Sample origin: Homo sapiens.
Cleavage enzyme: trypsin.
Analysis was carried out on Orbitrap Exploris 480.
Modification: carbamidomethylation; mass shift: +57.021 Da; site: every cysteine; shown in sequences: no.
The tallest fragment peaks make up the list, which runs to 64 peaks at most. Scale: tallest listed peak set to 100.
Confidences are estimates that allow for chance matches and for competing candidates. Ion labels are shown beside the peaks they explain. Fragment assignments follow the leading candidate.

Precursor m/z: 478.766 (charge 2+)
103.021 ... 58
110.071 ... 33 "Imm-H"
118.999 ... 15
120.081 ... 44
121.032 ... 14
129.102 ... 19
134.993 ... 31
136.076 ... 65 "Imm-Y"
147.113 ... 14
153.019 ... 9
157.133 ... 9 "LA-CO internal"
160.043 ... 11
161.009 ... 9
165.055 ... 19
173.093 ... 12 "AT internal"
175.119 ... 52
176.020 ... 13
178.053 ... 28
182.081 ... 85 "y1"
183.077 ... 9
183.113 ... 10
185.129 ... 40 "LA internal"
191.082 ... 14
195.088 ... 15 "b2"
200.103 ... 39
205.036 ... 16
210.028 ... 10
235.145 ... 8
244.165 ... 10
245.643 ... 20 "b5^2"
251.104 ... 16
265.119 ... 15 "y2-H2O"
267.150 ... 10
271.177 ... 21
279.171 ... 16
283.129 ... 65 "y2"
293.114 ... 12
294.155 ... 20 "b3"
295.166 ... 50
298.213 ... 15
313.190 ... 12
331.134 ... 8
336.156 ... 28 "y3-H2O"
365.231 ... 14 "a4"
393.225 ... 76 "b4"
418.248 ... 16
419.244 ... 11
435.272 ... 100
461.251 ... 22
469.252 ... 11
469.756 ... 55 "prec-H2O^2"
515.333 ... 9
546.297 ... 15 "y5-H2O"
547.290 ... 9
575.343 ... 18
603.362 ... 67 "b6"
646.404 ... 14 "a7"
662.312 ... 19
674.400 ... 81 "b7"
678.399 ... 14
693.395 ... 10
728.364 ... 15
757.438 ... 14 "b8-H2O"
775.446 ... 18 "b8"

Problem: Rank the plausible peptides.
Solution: HGVVPLATY
Est. probability: 99%

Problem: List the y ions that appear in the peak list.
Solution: y1 and y2.